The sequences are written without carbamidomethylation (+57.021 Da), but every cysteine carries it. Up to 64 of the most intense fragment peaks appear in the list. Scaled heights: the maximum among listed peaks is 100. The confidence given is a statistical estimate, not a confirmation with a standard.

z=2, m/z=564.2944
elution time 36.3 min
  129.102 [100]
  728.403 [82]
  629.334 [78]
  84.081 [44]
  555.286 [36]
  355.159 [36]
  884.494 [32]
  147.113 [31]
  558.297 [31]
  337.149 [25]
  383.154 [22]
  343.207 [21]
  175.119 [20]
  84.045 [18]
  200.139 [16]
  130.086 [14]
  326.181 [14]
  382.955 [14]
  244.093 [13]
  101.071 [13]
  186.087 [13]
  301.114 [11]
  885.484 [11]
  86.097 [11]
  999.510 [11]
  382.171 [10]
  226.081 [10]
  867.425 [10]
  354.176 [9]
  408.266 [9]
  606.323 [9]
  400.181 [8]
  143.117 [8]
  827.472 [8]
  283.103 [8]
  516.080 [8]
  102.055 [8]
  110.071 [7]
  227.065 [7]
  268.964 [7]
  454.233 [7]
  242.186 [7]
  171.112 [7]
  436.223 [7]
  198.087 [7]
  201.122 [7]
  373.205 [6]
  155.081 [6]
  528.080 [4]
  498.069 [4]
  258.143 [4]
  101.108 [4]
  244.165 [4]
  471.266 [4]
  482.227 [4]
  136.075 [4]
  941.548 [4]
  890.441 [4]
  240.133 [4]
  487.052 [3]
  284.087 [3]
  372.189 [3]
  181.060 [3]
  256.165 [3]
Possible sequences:
* QDGVVASQPAR, 0.99
Calculated monoisotopic mass: 1126.5731 Da
Intensity explained: 52%
Peptide ends: one end was not made by the enzyme
Stretches of unproven order: P9-A10
Annotated peaks:
Q-NH3 immonium	84.045
a1	101.071
VA-CO internal	143.117
VA internal	171.112
y1	175.119
b2-H2O	226.081
b2-NH3	227.065
VAS-H2O internal	240.133
b2	244.093
GVV internal	256.165
VAS internal	258.143
b3-H2O	283.103
b3-NH3	284.087
b3	301.114
y3-NH3	326.181
y3	343.207
a4	372.189
b4-H2O	382.171
b4-NH3	383.154
b4	400.181
y4	471.266
b5-NH3	482.227
precursor-H2O^2+	555.286
y5	558.297
y6	629.334
y7	728.403
y8	827.472
y9	884.494
y10	999.510

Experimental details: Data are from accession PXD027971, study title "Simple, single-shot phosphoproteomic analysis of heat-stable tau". Organisms in this study: Macaca mulatta and Rattus norvegicus. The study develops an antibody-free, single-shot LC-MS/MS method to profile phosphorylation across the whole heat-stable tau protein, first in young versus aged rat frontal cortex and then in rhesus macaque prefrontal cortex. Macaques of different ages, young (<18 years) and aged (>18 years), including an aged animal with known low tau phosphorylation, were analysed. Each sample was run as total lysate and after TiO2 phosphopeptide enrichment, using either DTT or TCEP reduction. Recorded for this sample: material: dorsolateral prefrontal cortex; time: 28.6 years of age; age group: aged; extract: heat-stable fraction, total lysate (unenriched). The protease used was trypsin. Source instrument: Q Exactive.